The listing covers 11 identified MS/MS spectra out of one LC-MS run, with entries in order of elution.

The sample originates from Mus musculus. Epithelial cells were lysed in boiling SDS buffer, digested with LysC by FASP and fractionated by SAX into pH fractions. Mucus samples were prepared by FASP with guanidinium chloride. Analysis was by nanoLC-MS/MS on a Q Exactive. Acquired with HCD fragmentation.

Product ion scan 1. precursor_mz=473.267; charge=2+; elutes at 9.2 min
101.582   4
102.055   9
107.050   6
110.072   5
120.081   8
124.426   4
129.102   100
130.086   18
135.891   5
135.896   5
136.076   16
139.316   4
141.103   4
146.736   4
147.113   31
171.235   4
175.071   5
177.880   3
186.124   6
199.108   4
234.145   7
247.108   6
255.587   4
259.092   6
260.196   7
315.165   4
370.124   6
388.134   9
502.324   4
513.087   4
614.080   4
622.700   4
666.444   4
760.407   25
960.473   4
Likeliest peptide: GKEEELLK
Estimated confidence: good, 85%
Next best: something unlisted (speculative, 15%)
Modified residues: none | Chemical formula: C41H72N10O15 | Intensity explained: 64%
Annotation: 102.055 = E immonium, 129.102 = y1-H2O, 130.086 = y1-NH3, 147.113 = y1, 186.124 = b2, 260.196 = y2, 315.165 = b3, 370.124 = int. EEE-H2O, 388.134 = int. EEE, 502.324 = y4, 760.407 = y6

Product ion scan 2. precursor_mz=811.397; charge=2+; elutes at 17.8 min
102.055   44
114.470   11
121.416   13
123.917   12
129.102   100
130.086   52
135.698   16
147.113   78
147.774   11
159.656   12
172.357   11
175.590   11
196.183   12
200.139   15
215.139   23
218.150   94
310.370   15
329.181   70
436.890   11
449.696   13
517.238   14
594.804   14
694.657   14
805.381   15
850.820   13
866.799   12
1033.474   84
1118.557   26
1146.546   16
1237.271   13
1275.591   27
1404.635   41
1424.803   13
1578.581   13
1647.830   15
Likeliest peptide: ELERYNNNLEEAK
Estimated confidence: firm, 99%
Next best: -
Modified residues: none | Chemical formula: C68H108N20O26 | Intensity explained: 73%
Annotation: 102.055 = a1, 129.102 = y1-H2O, 130.086 = y1-NH3, 147.113 = y1, 200.139 = y2-H2O, 215.139 = a2, 218.150 = y2, 329.181 = y3-H2O, 517.238 = b8²⁺, 805.381 = b6, 1033.474 = b8, 1118.557 = a9, 1146.546 = b9, 1275.591 = b10, 1404.635 = b11

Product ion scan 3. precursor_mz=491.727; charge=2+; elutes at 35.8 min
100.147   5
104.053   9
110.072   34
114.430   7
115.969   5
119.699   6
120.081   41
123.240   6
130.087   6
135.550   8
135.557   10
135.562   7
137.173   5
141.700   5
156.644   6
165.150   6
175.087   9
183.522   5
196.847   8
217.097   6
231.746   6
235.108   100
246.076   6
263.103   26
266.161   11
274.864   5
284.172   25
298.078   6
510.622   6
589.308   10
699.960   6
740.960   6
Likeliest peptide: DFMASFHK
Estimated confidence: good, 90%
Next best: -
Modified residues: none | Chemical formula: C45H63N11O12S | Intensity explained: 64%
Annotation: 104.053 = M immonium, 110.072 = H immonium, 120.081 = F immonium, 130.087 = y1-NH3, 235.108 = a2, 263.103 = b2, 266.161 = y2-H2O, 284.172 = y2, 589.308 = y5

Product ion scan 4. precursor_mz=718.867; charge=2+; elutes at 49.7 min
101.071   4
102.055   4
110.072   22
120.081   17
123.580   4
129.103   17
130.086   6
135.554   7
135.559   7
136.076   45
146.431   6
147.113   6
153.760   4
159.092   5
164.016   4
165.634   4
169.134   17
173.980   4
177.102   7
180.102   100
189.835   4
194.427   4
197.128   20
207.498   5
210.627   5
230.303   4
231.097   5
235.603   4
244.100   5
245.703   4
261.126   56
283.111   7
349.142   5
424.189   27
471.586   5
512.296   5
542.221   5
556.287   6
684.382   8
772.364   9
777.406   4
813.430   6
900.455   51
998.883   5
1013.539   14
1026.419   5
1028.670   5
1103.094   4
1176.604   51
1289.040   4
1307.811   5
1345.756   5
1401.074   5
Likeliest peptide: IM(+15.99)YLSEAYFRK
Estimated confidence: firm, 99%
Next best: -
Modified residues: oxidation on M2 | Chemical formula: C67H101N15O18S | Intensity explained: 51%
Annotation: 102.055 = E immonium, 120.081 = F immonium, 129.103 = y1-H2O, 130.086 = y1-NH3, 136.076 = Y immonium, 147.113 = y1, 197.128 = b2-CH4SO, 261.126 = b2, 424.189 = b3, 684.382 = y5, 813.430 = y6, 900.455 = y7, 1013.539 = y8, 1176.604 = y9

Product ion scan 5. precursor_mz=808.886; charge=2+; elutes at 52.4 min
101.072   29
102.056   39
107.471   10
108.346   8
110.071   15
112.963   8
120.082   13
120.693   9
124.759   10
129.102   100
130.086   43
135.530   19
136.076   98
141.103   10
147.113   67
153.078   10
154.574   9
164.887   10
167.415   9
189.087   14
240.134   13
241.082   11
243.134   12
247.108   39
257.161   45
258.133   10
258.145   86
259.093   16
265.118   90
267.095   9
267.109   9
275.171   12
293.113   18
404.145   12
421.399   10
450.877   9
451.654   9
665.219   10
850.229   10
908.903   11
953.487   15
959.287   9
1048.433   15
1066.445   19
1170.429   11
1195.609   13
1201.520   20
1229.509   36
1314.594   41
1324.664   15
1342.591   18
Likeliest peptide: EYEEIMRDYIQK
Estimated confidence: firm, 99%
Next best: -
Modified residues: none | Chemical formula: C71H109N17O24S | Intensity explained: 73%
Annotation: 101.072 = Q immonium, 102.056 = a1, 129.102 = y1-H2O, 130.086 = y1-NH3, 136.076 = Y immonium, 147.113 = y1, 241.082 = int. EE-H2O, 243.134 = int. EI, 257.161 = y2-H2O, 258.145 = y2-NH3, 259.093 = int. EE, 265.118 = a2, 275.171 = y2, 293.113 = b2, 404.145 = b3-H2O, 953.487 = y7, 1048.433 = b8-H2O, 1066.445 = b8, 1195.609 = y9, 1201.520 = a9, 1229.509 = b9, 1314.594 = a10, 1324.664 = y10, 1342.591 = b10

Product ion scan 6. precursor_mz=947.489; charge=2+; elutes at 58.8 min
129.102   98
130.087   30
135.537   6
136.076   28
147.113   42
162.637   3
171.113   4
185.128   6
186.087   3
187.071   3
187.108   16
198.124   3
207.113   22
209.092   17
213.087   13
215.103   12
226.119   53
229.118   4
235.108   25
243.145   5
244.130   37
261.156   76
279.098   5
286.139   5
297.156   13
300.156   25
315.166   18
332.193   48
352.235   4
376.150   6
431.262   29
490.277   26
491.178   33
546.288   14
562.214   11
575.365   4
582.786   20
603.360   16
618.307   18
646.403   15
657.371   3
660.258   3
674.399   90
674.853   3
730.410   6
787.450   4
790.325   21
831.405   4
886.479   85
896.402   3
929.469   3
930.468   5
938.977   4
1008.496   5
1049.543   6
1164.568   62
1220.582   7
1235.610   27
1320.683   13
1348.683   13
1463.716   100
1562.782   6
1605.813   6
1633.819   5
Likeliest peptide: AYVRLAPDYDALDVANK
Estimated confidence: firm, 99%
Next best: -
Modified residues: none | Chemical formula: C85H132N22O27 | Intensity explained: 88%
Annotation: 129.102 = y1-H2O, 130.087 = y1-NH3, 136.076 = Y immonium, 147.113 = y1, 171.113 = int. VA, 185.128 = int. LA, 186.087 = int. AN, 187.071 = int. DA, 187.108 = int. DV-CO, 207.113 = a2, 213.087 = int. PD, 215.103 = int. DV, 229.118 = int. LD, 235.108 = b2, 243.145 = y2-H2O, 244.130 = y2-NH3, 261.156 = y2, 279.098 = int. DY, 286.139 = int. DVA, 300.156 = int. DAL, 315.166 = y3-NH3, 332.193 = y3, 376.150 = int. PDY, 431.262 = y4, 490.277 = b4, 491.178 = int. PDYD, 546.288 = y5, 562.214 = int. PDYDA, 575.365 = a5, 582.786 = b10²⁺, 603.360 = b5, 618.307 = b11²⁺, 646.403 = a6, 657.371 = b6-NH3, 674.399 = b6, 674.853 = b12²⁺, 730.410 = y7, 886.479 = b8, 938.977 = prec-NH3²⁺, 1008.496 = y9, 1049.543 = b9, 1164.568 = b10, 1220.582 = y11, 1235.610 = b11, 1348.683 = b12, 1463.716 = b13, 1562.782 = b14, 1633.819 = b15

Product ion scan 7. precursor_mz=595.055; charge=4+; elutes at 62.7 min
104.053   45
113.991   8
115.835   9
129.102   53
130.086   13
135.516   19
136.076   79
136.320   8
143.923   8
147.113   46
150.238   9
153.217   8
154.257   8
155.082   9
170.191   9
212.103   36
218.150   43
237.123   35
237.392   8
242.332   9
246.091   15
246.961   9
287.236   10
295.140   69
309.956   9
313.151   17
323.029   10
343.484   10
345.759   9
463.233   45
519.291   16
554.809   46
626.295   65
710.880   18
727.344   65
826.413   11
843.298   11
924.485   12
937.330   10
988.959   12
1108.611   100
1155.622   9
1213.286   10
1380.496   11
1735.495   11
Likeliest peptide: SSTELLRHLAPGGTMVTYGGMAK
Estimated confidence: good, 90%
Next best: -
Modified residues: none | Chemical formula: C102H169N29O32S2 | Intensity explained: 68%
Annotation: 104.053 = M immonium, 129.102 = y1-H2O, 130.086 = y1-NH3, 136.076 = Y immonium, 147.113 = y1, 155.082 = int. PG, 212.103 = int. PGG, 218.150 = y2, 246.091 = int. GGM, 313.151 = int. PGGT, 463.233 = y5, 519.291 = b9²⁺, 554.809 = b10²⁺, 626.295 = y6, 710.880 = b14²⁺, 727.344 = y7, 826.413 = y8, 924.485 = b8, 1108.611 = b10

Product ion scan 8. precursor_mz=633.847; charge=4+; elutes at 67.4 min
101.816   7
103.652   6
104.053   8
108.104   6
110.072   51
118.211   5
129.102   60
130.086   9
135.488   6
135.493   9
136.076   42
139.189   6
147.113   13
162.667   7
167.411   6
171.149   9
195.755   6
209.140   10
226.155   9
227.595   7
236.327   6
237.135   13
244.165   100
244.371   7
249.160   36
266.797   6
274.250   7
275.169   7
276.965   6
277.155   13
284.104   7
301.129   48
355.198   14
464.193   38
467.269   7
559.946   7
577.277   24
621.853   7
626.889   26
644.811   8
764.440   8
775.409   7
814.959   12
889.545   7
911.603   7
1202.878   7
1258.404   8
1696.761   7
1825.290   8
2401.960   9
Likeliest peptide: IYYHVVETGSMGARLVAAKLEPK
Estimated confidence: good, 90%
Next best: -
Modified residues: none | Chemical formula: C115H186N30O32S | Intensity explained: 73%
Annotation: 104.053 = M immonium, 110.072 = H immonium, 129.102 = y1-H2O, 130.086 = y1-NH3, 136.076 = Y immonium, 147.113 = y1, 209.140 = int. HV-CO, 226.155 = y2-H2O, 237.135 = int. HV, 244.165 = y2, 249.160 = a2, 277.155 = b2, 301.129 = int. YH, 355.198 = y3-H2O, 464.193 = int. YYH, 559.946 = b15³⁺, 577.277 = b4, 626.889 = y12²⁺, 764.440 = y15²⁺, 775.409 = b6, 814.959 = y16²⁺

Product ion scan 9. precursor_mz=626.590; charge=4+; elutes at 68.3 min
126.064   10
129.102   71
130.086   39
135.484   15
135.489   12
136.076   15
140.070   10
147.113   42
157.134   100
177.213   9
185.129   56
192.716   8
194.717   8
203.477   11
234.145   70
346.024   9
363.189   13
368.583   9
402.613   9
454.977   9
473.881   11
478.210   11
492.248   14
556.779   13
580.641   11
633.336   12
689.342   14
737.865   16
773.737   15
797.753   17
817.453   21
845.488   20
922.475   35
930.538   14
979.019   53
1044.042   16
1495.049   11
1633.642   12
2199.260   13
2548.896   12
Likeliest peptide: LAIAERYLVPQARTLC(+57.02)GLDESK
Estimated confidence: good, 90%
Next best: -
Modified residues: carbamidomethylation on C16 | Chemical formula: C109H183N31O34S | Intensity explained: 59%
Annotation: 129.102 = y1-H2O, 130.086 = y1-NH3, 136.076 = Y immonium, 147.113 = y1, 157.134 = a2, 185.129 = b2, 234.145 = y2, 363.189 = y3, 478.210 = y4, 492.248 = y13³⁺, 689.342 = y12²⁺, 737.865 = y13²⁺, 773.737 = y20³⁺, 817.453 = b7, 930.538 = b8

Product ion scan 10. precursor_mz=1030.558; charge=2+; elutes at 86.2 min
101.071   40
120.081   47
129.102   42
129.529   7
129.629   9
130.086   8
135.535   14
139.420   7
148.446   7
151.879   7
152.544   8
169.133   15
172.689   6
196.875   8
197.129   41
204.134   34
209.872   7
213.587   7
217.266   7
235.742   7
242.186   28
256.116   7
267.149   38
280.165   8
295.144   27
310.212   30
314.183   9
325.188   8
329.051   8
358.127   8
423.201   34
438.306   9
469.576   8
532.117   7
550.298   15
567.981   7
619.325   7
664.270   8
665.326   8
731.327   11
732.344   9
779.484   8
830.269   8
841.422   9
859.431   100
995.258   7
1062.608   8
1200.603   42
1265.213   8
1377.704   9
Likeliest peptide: FFQPVLKPMLPPDAFQGK
Estimated confidence: good, 90%
Next best: -
Modified residues: none | Chemical formula: C100H150N22O23S | Intensity explained: 72%
Annotation: 101.071 = Q immonium, 120.081 = F immonium, 129.102 = y1-H2O, 130.086 = y1-NH3, 169.133 = int. PV-CO, 197.129 = int. PV, 204.134 = y2, 242.186 = int. LK, 267.149 = a2, 295.144 = b2, 310.212 = int. PVL, 314.183 = y3-H2O, 325.188 = int. QPV, 423.201 = b3, 438.306 = int. PVLK, 550.298 = y5, 619.325 = b5, 665.326 = y6, 841.422 = y8-H2O, 859.431 = y8, 1200.603 = y11

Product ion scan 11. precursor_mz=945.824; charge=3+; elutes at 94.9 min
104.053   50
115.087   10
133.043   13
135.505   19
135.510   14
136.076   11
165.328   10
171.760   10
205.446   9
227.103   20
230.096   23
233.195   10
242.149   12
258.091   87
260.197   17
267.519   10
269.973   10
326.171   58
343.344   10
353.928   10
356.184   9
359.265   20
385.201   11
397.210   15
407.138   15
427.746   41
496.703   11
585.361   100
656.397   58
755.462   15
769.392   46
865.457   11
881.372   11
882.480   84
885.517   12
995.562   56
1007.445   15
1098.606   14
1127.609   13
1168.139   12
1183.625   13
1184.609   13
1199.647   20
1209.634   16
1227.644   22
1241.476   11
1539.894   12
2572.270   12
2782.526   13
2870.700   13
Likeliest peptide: QLRAENGLLMTPC(+57.02)YTANFVAPEVLK
Estimated confidence: good, 90%
Next best: -
Modified residues: carbamidomethylation on C13 | Chemical formula: C126H203N33O37S2 | Intensity explained: 68%
Annotation: 104.053 = M immonium, 133.043 = C(cam) immonium, 136.076 = Y immonium, 227.103 = int. PE, 230.096 = int. PC(+57.02)-CO, 242.149 = b2, 258.091 = int. PC(+57.02), 260.197 = y2, 326.171 = int. PEV, 359.265 = y3, 385.201 = b7²⁺, 397.210 = int. VAPE, 585.361 = y5, 656.397 = y6, 755.462 = y7, 769.392 = b7, 865.457 = b8-NH3, 882.480 = b8, 995.562 = b9, 1199.647 = a11, 1209.634 = b11-H2O, 1227.644 = b11